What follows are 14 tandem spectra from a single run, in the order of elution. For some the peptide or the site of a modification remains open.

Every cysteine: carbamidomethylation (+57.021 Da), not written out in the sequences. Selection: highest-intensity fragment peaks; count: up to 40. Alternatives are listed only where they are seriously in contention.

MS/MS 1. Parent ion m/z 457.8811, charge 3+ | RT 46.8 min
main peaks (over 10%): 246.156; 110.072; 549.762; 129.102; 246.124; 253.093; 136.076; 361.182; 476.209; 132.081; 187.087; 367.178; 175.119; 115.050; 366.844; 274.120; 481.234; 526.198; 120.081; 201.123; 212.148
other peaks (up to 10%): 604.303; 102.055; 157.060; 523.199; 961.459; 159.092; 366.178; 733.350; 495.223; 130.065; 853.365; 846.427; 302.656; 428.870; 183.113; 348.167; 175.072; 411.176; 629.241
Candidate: SWHDIEKDN(+0.98)AR
Match probability: 99%
Runners-up: none
Bonds covered: 10 of 10 | Taxon: Homo sapiens | Order not fixed by the main ion series: none
Fragment assignments:
E immonium	102.055
H immonium	110.072
W immonium	159.092
y1+	175.119
a2+	246.124
y2+	246.156
int. HD	253.093
b2+	274.120
y5++	302.656
y3+	361.182
int. HDI	366.178
y9+++	366.844
y6++	367.178
b3+	411.176
y10+++	428.870
y4+	476.209
y8++	481.234
int. HDIE	495.223
b4+	526.198
y9++	549.762
y5+	604.303
y6+	733.350
y7+	846.427
y8+	961.459

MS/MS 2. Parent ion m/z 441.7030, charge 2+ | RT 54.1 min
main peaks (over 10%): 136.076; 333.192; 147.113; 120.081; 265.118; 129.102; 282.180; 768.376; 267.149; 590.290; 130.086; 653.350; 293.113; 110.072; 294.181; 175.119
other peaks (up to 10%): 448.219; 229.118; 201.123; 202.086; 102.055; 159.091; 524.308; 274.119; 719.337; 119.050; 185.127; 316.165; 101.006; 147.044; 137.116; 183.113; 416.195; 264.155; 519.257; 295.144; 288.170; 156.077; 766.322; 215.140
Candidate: YEAAN(+0.98)WK
Match probability: 99%
Runners-up: none
Bonds covered: 6 of 6 | Taxon: Homo sapiens | Order not fixed by the main ion series: none
Fragment assignments:
E immonium	102.055
y1-H2O+	129.102
y1-NH3+	130.086
Y immonium	136.076
y1+	147.113
W immonium	159.091
a2+	265.118
b2+	293.113
y2-NH3+	316.165
y2+	333.192
y3+	448.219
y4+	519.257
y5+	590.290
y6+	719.337

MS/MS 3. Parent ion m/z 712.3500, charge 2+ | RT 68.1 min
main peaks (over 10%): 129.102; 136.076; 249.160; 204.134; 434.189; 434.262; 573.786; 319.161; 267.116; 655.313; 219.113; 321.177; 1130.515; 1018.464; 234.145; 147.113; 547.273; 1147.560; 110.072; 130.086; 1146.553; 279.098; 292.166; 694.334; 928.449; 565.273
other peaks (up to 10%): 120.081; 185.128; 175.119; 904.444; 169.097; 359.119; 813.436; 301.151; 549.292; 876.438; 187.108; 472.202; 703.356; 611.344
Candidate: LYKDDQLLDDGK via the M+1 peak
Match probability: 90%
Runners-up: none
Bonds covered: 8 of 11 | Taxon: Homo sapiens | Order not fixed by the main ion series: D4-L7
Fragment assignments:
y1-H2O+	129.102
y1-NH3+	130.086
Y immonium	136.076
y1+	147.113
y2-NH3+	187.108
y2+	204.134
a2+	249.160
int. YK	292.166
y3-H2O+	301.151
y3+	319.161
int. DDQ	359.119
y4+	434.189
int. DDQL	472.202
y5+	547.273
y10-NH3++	565.273
y10++	573.786
y11++	655.313
parent-NH3++	703.356
b7+	876.438
y9+	1018.464
y10+	1146.553
y10+ M+1	1147.560

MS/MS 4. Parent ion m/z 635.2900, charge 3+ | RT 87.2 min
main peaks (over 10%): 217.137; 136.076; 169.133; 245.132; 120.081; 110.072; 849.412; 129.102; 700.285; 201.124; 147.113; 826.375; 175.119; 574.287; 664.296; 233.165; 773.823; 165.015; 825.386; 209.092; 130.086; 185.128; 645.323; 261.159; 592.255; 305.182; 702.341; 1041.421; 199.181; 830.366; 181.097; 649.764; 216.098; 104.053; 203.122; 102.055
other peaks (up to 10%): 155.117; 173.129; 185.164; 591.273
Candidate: IMLFTN(+0.98)EDNPHGNDSAK
Match probability: 80%
Runners-up: IMLFTNEDN(+0.98)PHGNDSAK (15%); IMLFTNEDNPHGN(+0.98)DSAK (5%)
The site of the modification is ambiguous.
Taxon: Homo sapiens
Fragment assignments (best match):
E immonium	102.055
M immonium	104.053
H immonium	110.072
F immonium	120.081
y1-H2O+	129.102
y1-NH3+	130.086
y1+	147.113
y2-NH3+	201.124
a2+	217.137
int. LF-CO	233.165
b2+	245.132
int. LF	261.159
y3+	305.182
y6+	591.273
y11++	592.255
y12++	649.764
y13++	700.285
y14++	773.823
y8+	825.386
y15++	830.366

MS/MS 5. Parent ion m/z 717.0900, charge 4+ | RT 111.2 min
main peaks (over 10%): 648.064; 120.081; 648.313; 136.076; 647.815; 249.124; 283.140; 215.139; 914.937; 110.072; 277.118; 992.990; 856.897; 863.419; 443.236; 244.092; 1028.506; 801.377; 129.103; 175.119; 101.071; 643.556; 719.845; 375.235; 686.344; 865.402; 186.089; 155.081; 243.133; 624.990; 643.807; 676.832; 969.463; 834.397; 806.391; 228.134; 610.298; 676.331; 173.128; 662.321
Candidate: FEPGQSYAGVVQYSHSQMQEHVSLR via the M+1 peak
Match probability: 85%
Runners-up: another sequence or form (15%)
Bonds covered: 10 of 24 | Taxon: Homo sapiens | Order not fixed by the main ion series: F1-E2, P3-Y7, G9-V10, H15-V22, S23-L24
Fragment assignments:
Q immonium	101.071
H immonium	110.072
F immonium	120.081
Y immonium	136.076
int. PG	155.081
y1+	175.119
int. GQ	186.089
int. VQ	228.134
a2+	249.124
b2+	277.118
int. PGQ	283.140
y3+	375.235
y15+++	610.298
y23++++	647.815
y23++++ M+1	648.064
y23++++ M+2	648.313
y17+++	662.321
y11++	676.331
y11++ M+1	676.832
y12++	719.845
y13++	801.377
y14-NH3++	856.897
y23+++	863.419
y14++	865.402
y15++	914.937
y17++	992.990
y18++	1028.506

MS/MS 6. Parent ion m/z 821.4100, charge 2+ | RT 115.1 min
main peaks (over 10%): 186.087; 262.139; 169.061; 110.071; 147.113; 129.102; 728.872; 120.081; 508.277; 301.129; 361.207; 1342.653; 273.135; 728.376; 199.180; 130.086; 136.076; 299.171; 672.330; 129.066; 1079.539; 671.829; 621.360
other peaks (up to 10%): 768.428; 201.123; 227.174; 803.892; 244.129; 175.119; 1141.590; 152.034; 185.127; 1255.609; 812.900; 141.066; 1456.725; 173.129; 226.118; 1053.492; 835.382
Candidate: GQLSDDEKFLFVDK via the M+1 peak
Match probability: 90%
Runners-up: none
Bonds covered: 9 of 13 | Taxon: Homo sapiens | Order not fixed by the main ion series: G1-Q2, D5-K8
Fragment assignments:
F immonium	120.081
y1-H2O+	129.102
y1-NH3+	130.086
y1+	147.113
b2-NH3+	169.061
int. LS-CO	173.129
b2+	186.087
int. LS	201.123
y2-H2O+	244.129
y2+	262.139
b3+	299.171
y3+	361.207
y4+	508.277
y5+	621.360
y11++	671.829
y11++ M+1	672.330
y12++	728.376
y12++ M+1	728.872
y6+	768.428
y10+	1255.609
y11+	1342.653

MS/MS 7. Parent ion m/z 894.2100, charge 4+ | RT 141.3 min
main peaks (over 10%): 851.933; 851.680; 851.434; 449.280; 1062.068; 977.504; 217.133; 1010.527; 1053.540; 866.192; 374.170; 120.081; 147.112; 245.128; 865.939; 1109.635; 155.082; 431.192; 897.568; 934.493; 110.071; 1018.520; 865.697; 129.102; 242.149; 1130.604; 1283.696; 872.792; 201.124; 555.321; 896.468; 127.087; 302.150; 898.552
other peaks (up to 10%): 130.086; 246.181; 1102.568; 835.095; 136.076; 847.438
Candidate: IGPFEVENALNEHPSVAESAVVSSPDPIRGEVVK via the M+1 peak
Match probability: 70%
Runners-up: IGPFEVEN(+0.98)ALNEHPSVAESAVVSSPDPIRGEVVK (10%); IGPFEVENALN(+0.98)EHPSVAESAVVSSPDPIRGEVVK (10%)
Taxon: Homo sapiens
Fragment assignments (best match):
H immonium	110.071
F immonium	120.081
int. GP-CO	127.087
y1-H2O+	129.102
y1-NH3+	130.086
y1+	147.112
int. GP	155.082
int. PF-CO	217.133
int. PF	245.128
y2+	246.181
int. GPF	302.150
int. PFE	374.170
int. GPFE	431.192
y8++	449.280
y10++	555.321
y24+++	835.095
y32++++	851.434
y32++++ M+1	851.680
y32++++ M+2	851.933
y33++++	865.697
y25+++	872.792
y26+++	896.468
y8+	897.568
y27+++	934.493
y28+++	977.504
y29+++	1010.527
y30+++	1053.540
y21++	1062.068
y31+++	1102.568
y10+	1109.635
y22++	1130.604
y12+	1283.696

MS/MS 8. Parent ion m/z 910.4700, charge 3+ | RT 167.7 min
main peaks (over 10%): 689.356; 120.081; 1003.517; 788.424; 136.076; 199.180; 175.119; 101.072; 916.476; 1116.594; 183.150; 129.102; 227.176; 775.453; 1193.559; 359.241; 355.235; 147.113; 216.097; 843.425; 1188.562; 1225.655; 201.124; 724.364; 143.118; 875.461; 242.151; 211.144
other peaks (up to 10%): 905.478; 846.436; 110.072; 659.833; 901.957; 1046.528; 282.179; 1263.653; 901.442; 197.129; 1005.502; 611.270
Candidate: LLQAADSFKDQTFFLSQVSQDALR via the M+1 peak
Match probability: 90%
Runners-up: none
Bonds covered: 12 of 23 | Taxon: Homo sapiens | Order not fixed by the main ion series: A4-F8, K9-T12, S19-D21, A22-L23
Fragment assignments:
Q immonium	101.072
F immonium	120.081
y1+	175.119
a2+	199.180
int. LS	201.124
int. SQ	216.097
b2+	227.176
int. LQ	242.151
b3+	355.235
y3+	359.241
b12++	659.833
y6+	689.356
b13-H2O++	724.364
y7+	788.424
b8+	846.436
y8+	916.476
y9+	1003.517
y10+	1116.594
y11+	1263.653

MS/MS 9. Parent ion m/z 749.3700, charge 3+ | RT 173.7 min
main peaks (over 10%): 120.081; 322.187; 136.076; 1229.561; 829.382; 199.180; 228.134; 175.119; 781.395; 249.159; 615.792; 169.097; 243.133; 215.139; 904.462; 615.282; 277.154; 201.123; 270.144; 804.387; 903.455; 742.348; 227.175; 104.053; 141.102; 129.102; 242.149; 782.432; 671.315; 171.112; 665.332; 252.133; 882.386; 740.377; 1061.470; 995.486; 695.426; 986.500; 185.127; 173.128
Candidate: LEGGVAYNVIPATMSASFDFR via the M+1 peak
Match probability: 90%
Runners-up: none
Bonds covered: 10 of 20 | Taxon: Homo sapiens | Order not fixed by the main ion series: L1-E2, G3-N8, P11-A12, T13-M14, S17-D19
Fragment assignments:
M immonium	104.053
F immonium	120.081
Y immonium	136.076
int. PA-CO	141.102
int. PA	169.097
int. VA	171.112
y1+	175.119
a2+	215.139
int. GVA	228.134
b2+	243.133
int. PAT-H2O	252.133
int. PAT	270.144
y2+	322.187
y11++	615.282
y5+	671.315
y6+	742.348
b8+	804.387
y7+	829.382
b9+	903.455
b9+ M+1	904.462
y9+	1061.470
y11+	1229.561

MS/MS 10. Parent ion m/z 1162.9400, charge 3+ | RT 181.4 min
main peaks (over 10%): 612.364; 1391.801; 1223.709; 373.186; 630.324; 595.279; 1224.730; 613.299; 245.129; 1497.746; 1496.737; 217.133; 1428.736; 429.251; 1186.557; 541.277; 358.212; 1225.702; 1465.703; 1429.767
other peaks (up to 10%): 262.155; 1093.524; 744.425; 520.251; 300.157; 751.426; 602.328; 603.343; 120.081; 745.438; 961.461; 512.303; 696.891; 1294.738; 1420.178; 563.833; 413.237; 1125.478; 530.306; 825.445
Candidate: ASNPFLPGGGPATGPSVTNPFQPAPPATLTLNQLR via the M+1 peak
Match probability: 35%
Runners-up: ASNPFLPGGGPATGPSVTN(+0.98)PFQPAPPATLTLNQLR (15%); ASNPFLPGGGPATGPSVTNPFQ(+0.98)PAPPATLTLNQLR (10%); another sequence or form (40%)
Fragment assignments (best match):
F immonium	120.081
a3+	245.129
int. PFL	358.212
int. PFQ	373.186
y4+	530.306
int. PFQPA	541.277
y10++	563.833
a6+	602.328
y11-H2O++	603.343
y11++	612.364
b6-NH3+	613.299
b6+	630.324
y6+	744.425
y14-H2O++	751.426
y15-NH3++	825.445
y11+	1223.709
y12+	1294.738
y13+	1391.801
y29++	1428.736

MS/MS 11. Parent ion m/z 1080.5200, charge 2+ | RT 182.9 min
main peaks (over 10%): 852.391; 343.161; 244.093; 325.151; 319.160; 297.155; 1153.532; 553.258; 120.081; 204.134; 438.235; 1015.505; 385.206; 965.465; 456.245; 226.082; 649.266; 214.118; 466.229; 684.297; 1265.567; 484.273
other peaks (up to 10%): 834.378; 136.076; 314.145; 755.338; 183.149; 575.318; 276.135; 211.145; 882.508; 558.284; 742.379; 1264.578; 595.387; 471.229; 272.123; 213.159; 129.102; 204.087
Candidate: ENVIFFQQGMLPAMSFDGK via the M+1 peak
Match probability: 90%
Runners-up: none
Bonds covered: 13 of 18 | Taxon: Homo sapiens | Order not fixed by the main ion series: F5-Q8, G9-M10, G18-K19
Fragment assignments:
F immonium	120.081
y1-H2O+	129.102
int. LP-CO	183.149
y2+	204.134
int. LP	211.145
int. VI	213.159
int. NV	214.118
b2-H2O+	226.082
b2+	244.093
int. FQ	276.135
int. QQG	314.145
y3+	319.160
b3-H2O+	325.151
b3+	343.161
b4-H2O+	438.235
b4+	456.245
y4+	466.229
y5+	553.258
int. PAMSFD	649.266
y6+	684.297
y7+	755.338
y8-H2O+	834.378
y8+	852.391
y9+	965.465
y18++	1015.505
y11+	1153.532
y12-NH3+	1264.578

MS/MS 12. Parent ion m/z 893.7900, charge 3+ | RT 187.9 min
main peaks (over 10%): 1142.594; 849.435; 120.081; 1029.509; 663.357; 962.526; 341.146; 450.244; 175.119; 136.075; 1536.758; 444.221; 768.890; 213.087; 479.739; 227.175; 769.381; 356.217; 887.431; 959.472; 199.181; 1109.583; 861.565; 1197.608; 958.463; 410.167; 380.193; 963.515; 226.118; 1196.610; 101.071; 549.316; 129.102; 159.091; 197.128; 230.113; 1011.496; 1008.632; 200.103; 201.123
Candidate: PGPGAGPGPAAGAALPDQSFLWNVFQR via the M+1 peak
Match probability: 90%
Runners-up: none
Bonds covered: 13 of 26 | Taxon: Homo sapiens | Order not fixed by the main ion series: P1-A5, G6-G12, P16-Q18, F25-Q26
Fragment assignments:
Q immonium	101.071
F immonium	120.081
W immonium	159.091
y1+	175.119
int. AAG	200.103
int. PD	213.087
int. PGA	226.118
int. PDQ	341.146
b5+	380.193
y3+	450.244
y4+	549.316
y5+	663.357
y12++	768.890
y6+	849.435
b12+	887.431
b13+	958.463
b13+ M+1	959.472
y7+	962.526
b14-H2O+	1011.496
b14+	1029.509
y8+	1109.583
b15+	1142.594
y9+	1196.610
y9+ M+1	1197.608
y12+	1536.758

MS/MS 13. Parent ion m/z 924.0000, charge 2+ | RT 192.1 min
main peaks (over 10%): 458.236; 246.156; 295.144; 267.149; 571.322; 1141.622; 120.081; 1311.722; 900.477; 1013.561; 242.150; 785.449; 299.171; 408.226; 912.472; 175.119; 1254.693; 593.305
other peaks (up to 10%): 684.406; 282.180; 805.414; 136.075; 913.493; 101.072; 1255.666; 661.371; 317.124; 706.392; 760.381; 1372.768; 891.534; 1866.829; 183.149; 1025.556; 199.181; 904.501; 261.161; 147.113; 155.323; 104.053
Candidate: FFLQGIQLN(+0.98)TILPDAR
Match probability: 90%
Runners-up: none
Bonds covered: 13 of 15 | Taxon: Homo sapiens | Order not fixed by the main ion series: P13-D14
Fragment assignments:
Q immonium	101.072
F immonium	120.081
y1+	175.119
int. LQ	242.150
y2+	246.156
int. FL	261.161
a2+	267.149
b2+	295.144
int. LQG	299.171
b3+	408.226
y4+	458.236
y5+	571.322
b5+	593.305
y6+	684.406
b6+	706.392
y7+	785.449
y8+	900.477
y9+	1013.561
y10+	1141.622
y11+	1254.693
y12+	1311.722
b12-NH3+	1372.768

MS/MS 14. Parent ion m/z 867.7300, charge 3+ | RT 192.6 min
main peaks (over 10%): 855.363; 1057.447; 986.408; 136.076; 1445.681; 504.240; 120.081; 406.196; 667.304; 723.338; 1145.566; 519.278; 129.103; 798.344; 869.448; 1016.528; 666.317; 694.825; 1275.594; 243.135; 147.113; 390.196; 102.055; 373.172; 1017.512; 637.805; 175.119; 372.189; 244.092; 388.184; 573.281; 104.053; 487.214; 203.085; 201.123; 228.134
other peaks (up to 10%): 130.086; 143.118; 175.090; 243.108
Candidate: (+42.01)-VTYLVHNFEEGGGVAMGMYNQDK
Match probability: 99%
Runners-up: none
Bonds covered: 18 of 22 | Taxon: Homo sapiens | Order not fixed by the main ion series: V1-T2, V5-N7, Q21-D22
Fragment assignments:
E immonium	102.055
M immonium	104.053
F immonium	120.081
y1-H2O+	129.103
y1-NH3+	130.086
Y immonium	136.076
y1+	147.113
int. AM-CO	175.090
int. AM	203.085
int. GVA	228.134
int. NQ	243.108
b2+	243.135
int. QD	244.092
y3-H2O+	372.189
y3-NH3+	373.172
b3-H2O+	388.184
y3+	390.196
b3+	406.196
y4-NH3+	487.214
y4+	504.240
b4+	519.278
b9++	573.281
b10++	637.805
b11++	666.317
y5+	667.304
b12++	694.825
b13++	723.338
y6+	798.344
y7+	855.363
b7+	869.448
y8+	986.408
b8+	1016.528
y9+	1057.447
b9+	1145.566
b13+	1445.681

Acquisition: The origin of the sample is Homo sapiens. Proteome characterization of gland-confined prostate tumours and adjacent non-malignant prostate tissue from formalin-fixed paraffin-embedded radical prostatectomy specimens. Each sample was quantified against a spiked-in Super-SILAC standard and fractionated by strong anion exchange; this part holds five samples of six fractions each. Experimental condition: material: prostate tissue, formalin-fixed paraffin-embedded; method: Super-SILAC spike-in standard, SAX fractionation, Q Exactive; extract: whole cell protein extract, FASP digest. Digest: trypsin. Acquired with HCD fragmentation.